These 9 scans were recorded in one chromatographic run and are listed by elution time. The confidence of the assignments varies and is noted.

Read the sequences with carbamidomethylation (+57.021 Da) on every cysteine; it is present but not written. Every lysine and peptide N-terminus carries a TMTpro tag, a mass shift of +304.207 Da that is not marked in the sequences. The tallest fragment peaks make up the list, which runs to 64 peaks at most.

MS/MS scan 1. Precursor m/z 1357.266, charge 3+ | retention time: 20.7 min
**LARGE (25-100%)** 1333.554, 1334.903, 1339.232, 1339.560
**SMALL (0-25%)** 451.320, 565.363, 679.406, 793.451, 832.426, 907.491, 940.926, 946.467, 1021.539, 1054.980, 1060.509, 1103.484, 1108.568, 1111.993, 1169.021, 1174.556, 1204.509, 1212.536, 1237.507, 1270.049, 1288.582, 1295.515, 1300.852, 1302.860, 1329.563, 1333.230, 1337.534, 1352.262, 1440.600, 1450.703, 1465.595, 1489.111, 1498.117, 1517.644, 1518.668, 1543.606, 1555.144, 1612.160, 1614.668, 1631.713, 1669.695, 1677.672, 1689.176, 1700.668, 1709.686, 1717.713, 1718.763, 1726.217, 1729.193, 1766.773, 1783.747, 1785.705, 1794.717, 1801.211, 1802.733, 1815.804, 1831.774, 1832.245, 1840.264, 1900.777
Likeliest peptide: NIY[Phospho]VT[Phospho]NNM[Oxidation]INLYNNNNDNNNNNSNNNNK isolated at M+1 (speculative, 35%); alternatively NIY[Phospho]VTNNM[Oxidation]INLY[Phospho]NNNNDNNNNNSNNNNK isolated at M+1 (speculative, 25%); alternatively NIYVT[Phospho]NNM[Oxidation]INLY[Phospho]NNNNDNNNNNSNNNNK isolated at M+1 (speculative, 5%)
Positional isomers that this scan does not fully resolve.
Explained peaks for the leading candidate: 907.491 y(5); 565.363 y(2); 679.406 y(3); 451.320 y(1); 793.451 y(4); 1108.568 y(7); 1450.703 y(10)

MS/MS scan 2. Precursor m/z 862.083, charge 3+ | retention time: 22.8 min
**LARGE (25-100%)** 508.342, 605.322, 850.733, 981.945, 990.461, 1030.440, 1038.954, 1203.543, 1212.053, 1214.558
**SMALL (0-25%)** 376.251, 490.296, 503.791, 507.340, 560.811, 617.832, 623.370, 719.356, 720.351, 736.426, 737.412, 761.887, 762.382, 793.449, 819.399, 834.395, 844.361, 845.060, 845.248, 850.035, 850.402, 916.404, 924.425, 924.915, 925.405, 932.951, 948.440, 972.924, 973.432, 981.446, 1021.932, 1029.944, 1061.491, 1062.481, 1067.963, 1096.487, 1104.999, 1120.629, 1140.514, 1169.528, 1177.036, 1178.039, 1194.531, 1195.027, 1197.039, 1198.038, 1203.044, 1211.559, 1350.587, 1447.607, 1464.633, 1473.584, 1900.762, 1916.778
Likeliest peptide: ANDN[Deamidated]NNNSSNNNRNNNGK (good, 90%); alternatively ANDNN[Deamidated]NNSSNNNRNNNGK (speculative, 5%)
Positional isomers that this scan does not fully resolve.
Explained peaks for the leading candidate: 1038.954 b(16)²⁺; 508.342 y(2); 605.322 b(3); 990.461 y(15)²⁺; 1030.440 b(16)-NH3²⁺; 981.945 b(15)²⁺; 560.811 y(7)²⁺; 924.915 b(14)²⁺; 1464.633 b(11); 932.951 y(14)²⁺; 1350.587 b(10); 1104.999 y(17)²⁺; 1062.481 b(7); 761.887 y(11)²⁺; 617.832 y(8)²⁺; 834.395 b(5); 720.351 b(4); 376.251 b(1); 736.426 y(4); 973.432 b(15)-NH3²⁺; 1096.487 y(17)-NH3²⁺; 1029.944 b(16)-H2O²⁺; 1447.607 b(11)-NH3; 503.791 y(6)²⁺; 490.296 b(2); 948.440 b(6); 1120.629 y(7); 972.924 b(15)-H2O²⁺; 916.404 b(14)-NH3²⁺

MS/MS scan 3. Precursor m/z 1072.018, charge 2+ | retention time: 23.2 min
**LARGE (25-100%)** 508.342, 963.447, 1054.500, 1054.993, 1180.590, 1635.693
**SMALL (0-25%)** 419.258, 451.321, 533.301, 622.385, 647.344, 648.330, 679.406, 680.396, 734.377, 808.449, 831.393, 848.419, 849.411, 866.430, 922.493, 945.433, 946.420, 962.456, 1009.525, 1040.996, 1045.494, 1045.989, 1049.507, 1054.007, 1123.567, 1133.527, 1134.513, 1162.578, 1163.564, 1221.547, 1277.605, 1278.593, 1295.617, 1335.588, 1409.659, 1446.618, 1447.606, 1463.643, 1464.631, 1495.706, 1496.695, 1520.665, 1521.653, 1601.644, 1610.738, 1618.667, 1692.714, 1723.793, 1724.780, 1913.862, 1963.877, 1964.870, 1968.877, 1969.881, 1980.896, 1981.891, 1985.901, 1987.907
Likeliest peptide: NNNSNN[Deamidated]GNSNEGNGK (firm, 99%)
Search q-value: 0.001
Explained peaks: 1180.590 y(9); 963.447 b(6); 1635.693 b(13); 508.342 y(2); 848.419 b(5); 1295.617 y(10); 946.420 b(6)-NH3; 1163.564 y(9)-NH3; 1618.667 b(13)-NH3; 1464.631 b(11); 679.406 y(4); 1009.525 y(7); 1134.513 b(8); 1496.695 y(12); 647.344 b(3); 1335.588 b(10); 1724.780 y(14); 922.493 y(6); 808.449 y(5); 1162.578 y(9)-H2O; 1409.659 y(11); 1447.606 b(11)-NH3; 734.377 b(4); 1610.738 y(13); 1278.593 y(10)-NH3; 451.321 y(1); 1692.714 b(14); 419.258 b(1); 1521.653 b(12); 533.301 b(2); 1221.547 b(9); 1123.567 y(8); 945.433 b(6)-H2O; 1277.605 y(10)-H2O; 831.393 b(5)-NH3; 1446.618 b(11)-H2O; 622.385 y(3)

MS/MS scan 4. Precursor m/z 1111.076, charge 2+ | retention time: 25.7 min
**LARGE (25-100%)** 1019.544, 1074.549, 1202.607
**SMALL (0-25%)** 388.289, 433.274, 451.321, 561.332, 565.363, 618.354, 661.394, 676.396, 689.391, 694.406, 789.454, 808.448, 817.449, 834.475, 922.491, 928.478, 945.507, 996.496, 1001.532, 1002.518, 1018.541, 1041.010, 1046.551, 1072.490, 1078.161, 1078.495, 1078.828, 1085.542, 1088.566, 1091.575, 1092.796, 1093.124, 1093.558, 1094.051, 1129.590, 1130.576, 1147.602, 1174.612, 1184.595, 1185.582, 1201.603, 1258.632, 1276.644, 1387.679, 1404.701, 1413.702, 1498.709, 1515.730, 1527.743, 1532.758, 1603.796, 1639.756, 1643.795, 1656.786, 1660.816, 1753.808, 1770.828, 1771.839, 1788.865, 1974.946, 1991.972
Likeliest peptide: QQGAQQEQPNNENK (firm, 99%)
Peptide ends: one end was not made by the enzyme
Explained peaks: 1019.544 y(6); 1202.607 b(8); 1074.549 b(7); 817.449 b(5); 945.507 b(6); 1130.576 y(7)-NH3; 1002.518 y(6)-NH3; 1771.839 y(13)-NH3; 689.391 b(4); 1660.816 y(12); 1276.644 y(8); 565.363 y(2); 1656.786 b(12); 433.274 b(1); 561.332 b(2); 1185.582 b(8)-NH3; 1770.828 b(13); 808.448 y(4); 1147.602 y(7); 1404.701 y(9); 451.321 y(1); 1413.702 b(10); 1788.865 y(13); 1387.679 y(9)-NH3; 694.406 y(3); 1532.758 y(10); 1515.730 y(10)-NH3; 1527.743 b(11); 1174.612 a(8); 618.354 b(3); 1129.590 y(7)-H2O; 1258.632 y(8)-H2O; 1753.808 b(13)-NH3; 922.491 y(5); 1001.532 y(6)-H2O; 1603.796 y(11); 1643.795 y(12)-NH3; 676.396 y(3)-H2O; 1046.551 a(7); 1184.595 b(8)-H2O; 661.394 a(4); 1639.756 b(12)-NH3; 928.478 b(6)-NH3; 789.454 a(5)

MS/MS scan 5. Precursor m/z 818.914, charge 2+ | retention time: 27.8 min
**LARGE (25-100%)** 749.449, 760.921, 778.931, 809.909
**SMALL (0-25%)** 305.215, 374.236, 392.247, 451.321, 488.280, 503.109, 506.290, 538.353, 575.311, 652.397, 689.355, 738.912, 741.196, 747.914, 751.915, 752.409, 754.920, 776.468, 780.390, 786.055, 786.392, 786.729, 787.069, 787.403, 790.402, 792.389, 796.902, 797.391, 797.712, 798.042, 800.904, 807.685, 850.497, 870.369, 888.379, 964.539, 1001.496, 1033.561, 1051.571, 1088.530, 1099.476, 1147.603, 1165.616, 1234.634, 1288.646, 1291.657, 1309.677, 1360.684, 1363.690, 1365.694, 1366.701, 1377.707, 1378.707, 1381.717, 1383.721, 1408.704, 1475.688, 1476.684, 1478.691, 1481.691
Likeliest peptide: SNS[Phospho]NTPNSK (good, 95%)
Peptide ends: one end was not made by the enzyme
Explained peaks: 749.449 y(4); 809.909 precursor-H2O²⁺; 790.402 b(5)-H3PO4; 870.369 b(5)-H2O; 964.539 y(6); 575.311 b(3)-H3PO4; 451.321 y(1); 850.497 y(5); 538.353 y(2); 689.355 b(4)-H3PO4; 1033.561 y(7)-H3PO4; 506.290 b(2); 888.379 b(5); 1147.603 y(8)-H3PO4; 1001.496 b(7)-H3PO4; 1088.530 b(8)-H3PO4; 1099.476 b(7); 392.247 b(1); 488.280 b(2)-H2O; 305.215 whole tag; 652.397 y(3)

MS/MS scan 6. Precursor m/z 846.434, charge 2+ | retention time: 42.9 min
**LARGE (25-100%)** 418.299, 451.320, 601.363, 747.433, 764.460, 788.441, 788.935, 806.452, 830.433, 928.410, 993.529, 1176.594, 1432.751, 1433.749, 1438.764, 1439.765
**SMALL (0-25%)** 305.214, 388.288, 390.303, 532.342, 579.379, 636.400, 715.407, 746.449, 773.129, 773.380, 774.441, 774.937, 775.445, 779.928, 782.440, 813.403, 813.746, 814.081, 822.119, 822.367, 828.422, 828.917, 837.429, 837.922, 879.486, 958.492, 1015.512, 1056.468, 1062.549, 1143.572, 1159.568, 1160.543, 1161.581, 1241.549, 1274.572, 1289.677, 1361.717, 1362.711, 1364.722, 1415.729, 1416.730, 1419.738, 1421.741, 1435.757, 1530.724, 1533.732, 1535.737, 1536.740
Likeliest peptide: LNS[Phospho]NDQGQK (firm, 99%)
Peptide ends: one end was not made by the enzyme
Explained peaks: 764.460 y(4); 830.433 b(5)-H3PO4; 1176.594 y(8)-H3PO4; 928.410 b(5); 747.433 y(4)-NH3; 418.299 b(1); 993.529 y(6); 451.320 y(1); 601.363 b(3)-H3PO4; 636.400 y(3); 1143.572 b(8)-H3PO4; 1062.549 y(7)-H3PO4; 532.342 b(2); 1241.549 b(8); 958.492 b(6)-H3PO4; 746.449 y(4)-H2O; 837.922 precursor-NH3²⁺; 1056.468 b(6); 837.429 precursor-H2O²⁺; 879.486 y(5); 305.214 whole tag; 390.303 a(1); 1274.572 y(8); 579.379 y(2); 715.407 b(4)-H3PO4; 1015.512 b(7)-H3PO4

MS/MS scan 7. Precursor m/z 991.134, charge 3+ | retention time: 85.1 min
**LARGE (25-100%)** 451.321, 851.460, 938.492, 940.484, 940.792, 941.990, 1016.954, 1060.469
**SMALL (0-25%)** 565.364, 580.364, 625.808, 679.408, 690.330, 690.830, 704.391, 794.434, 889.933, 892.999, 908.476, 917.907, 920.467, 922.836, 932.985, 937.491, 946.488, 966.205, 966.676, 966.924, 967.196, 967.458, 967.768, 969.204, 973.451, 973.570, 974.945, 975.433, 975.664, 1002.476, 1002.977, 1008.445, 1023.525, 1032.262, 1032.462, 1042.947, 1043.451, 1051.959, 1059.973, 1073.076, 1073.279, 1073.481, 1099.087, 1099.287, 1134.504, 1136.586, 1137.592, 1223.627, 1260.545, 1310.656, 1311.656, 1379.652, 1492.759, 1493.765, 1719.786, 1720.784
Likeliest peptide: GNDLFSPTSSS[Phospho]IENNNNDNNK isolated at M+2 (good, 90%); alternatively GNDLFSPTSS[Phospho]SIENNNNDNNK isolated at M+2 (speculative, 10%)
Positional isomers that this scan does not fully resolve.
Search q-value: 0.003
Explained peaks for the leading candidate: 851.460 b(5); 938.492 b(6); 1060.469 y(16)²⁺ M+1; 451.321 y(1); 1137.592 b(8) M+1; 690.830 y(9)²⁺ M+1; 565.364 y(2); 690.330 y(9)²⁺; 1136.586 b(8); 1720.784 b(13) M+1; 1223.627 b(9); 794.434 y(4); 908.476 y(5); 704.391 b(4); 625.808 y(8)²⁺; 679.408 y(3); 1059.973 y(16)²⁺; 1311.656 b(10) M+1; 1310.656 b(10); 1719.786 b(13); 1379.652 y(9); 967.458 y(15)-H3PO4²⁺

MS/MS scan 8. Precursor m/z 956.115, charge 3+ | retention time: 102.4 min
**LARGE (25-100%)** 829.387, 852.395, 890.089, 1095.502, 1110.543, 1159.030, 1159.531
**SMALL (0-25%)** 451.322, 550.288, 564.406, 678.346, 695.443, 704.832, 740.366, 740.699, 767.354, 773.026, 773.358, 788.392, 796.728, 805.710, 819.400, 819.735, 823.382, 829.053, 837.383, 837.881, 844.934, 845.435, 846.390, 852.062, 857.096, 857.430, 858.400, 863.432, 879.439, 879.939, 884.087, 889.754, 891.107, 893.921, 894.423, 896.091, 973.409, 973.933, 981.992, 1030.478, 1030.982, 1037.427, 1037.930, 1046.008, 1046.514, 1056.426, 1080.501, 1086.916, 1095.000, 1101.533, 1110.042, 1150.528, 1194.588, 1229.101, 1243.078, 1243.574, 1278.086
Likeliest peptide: RTVSFSS[Phospho]EEEHICIEQPASLY (tentative, 40%); alternatively RTVSFS[Phospho]SEEEHICIEQPASLY (speculative, 30%); alternatively RTVS[Phospho]FSSEEEHICIEQPASLY (speculative, 15%)
Positional isomers that this scan does not fully resolve.
Explained peaks for the leading candidate: 1159.531 b(16)²⁺ M+1; 1159.030 b(16)²⁺; 1095.502 b(15)²⁺ M+1; 550.288 y(5); 1030.982 b(14)²⁺ M+1; 1110.042 b(16)-H3PO4²⁺; 1095.000 b(15)²⁺; 894.423 b(12)²⁺ M+1; 1046.514 b(15)-H3PO4²⁺ M+1; 893.921 b(12)²⁺; 1278.086 b(19)-NH3²⁺; 1243.574 b(18)²⁺ M+1; 845.435 b(12)-H3PO4²⁺ M+1; 1030.478 b(14)²⁺; 788.392 b(11)-H3PO4²⁺; 844.934 b(12)-H3PO4²⁺; 837.881 b(11)²⁺ M+1; 1046.008 b(15)-H3PO4²⁺; 678.346 y(6); 837.383 b(11)²⁺; 1080.501 y(9); 973.933 b(13)²⁺; 1243.078 b(18)²⁺

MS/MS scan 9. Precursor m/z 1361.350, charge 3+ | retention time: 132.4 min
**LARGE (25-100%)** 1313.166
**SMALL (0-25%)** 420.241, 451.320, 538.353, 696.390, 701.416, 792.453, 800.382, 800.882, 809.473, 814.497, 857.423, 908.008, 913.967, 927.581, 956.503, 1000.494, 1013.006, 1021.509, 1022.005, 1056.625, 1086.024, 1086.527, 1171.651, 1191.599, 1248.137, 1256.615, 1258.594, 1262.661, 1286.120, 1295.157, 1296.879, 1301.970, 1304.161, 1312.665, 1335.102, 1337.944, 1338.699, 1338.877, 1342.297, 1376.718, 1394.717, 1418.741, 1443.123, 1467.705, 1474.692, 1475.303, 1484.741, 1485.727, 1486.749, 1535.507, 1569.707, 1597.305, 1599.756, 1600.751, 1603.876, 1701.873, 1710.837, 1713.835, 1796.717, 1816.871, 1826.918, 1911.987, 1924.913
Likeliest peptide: N[Deamidated]LHESDEQNIDILTDEPILLNLNNEGS[Phospho]TNK (tentative, 60%); alternatively NLHESDEQ[Deamidated]NIDILTDEPILLNLNNEGS[Phospho]TNK (speculative, 10%); alternatively NLHESDEQNIDILTDEPILLNLNNEGS[Phospho]TNK isolated at M+1 (speculative, 10%); alternatively NLHESDEQN[Deamidated]IDILTDEPILLNLNNEGS[Phospho]TNK (speculative, 5%)
Deamidation and a 13C precursor both add about 1 Da.
Explained peaks for the leading candidate: 1022.005 b(15)²⁺; 1248.137 b(19)²⁺; 1191.599 b(18)²⁺; 1467.705 b(10)-H2O; 1086.527 b(16)²⁺; 451.320 y(1); 1826.918 b(13); 800.882 b(11)²⁺; 1262.661 y(9)-H3PO4; 1713.835 b(12); 1485.727 b(10); 913.967 b(13)²⁺; 1600.751 b(11); 1013.006 b(15)-H2O²⁺; 1376.718 y(10)-H3PO4; 857.423 b(12)²⁺; 792.453 y(5)-H3PO4; 1474.692 y(10); 420.241 b(1); 1258.594 b(8)

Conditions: Sample organism: Plasmodium falciparum 3D7. Enzyme used for proteolysis: trypsin. For these measurements the instrument was Orbitrap Eclipse and fragmentation was done by CID.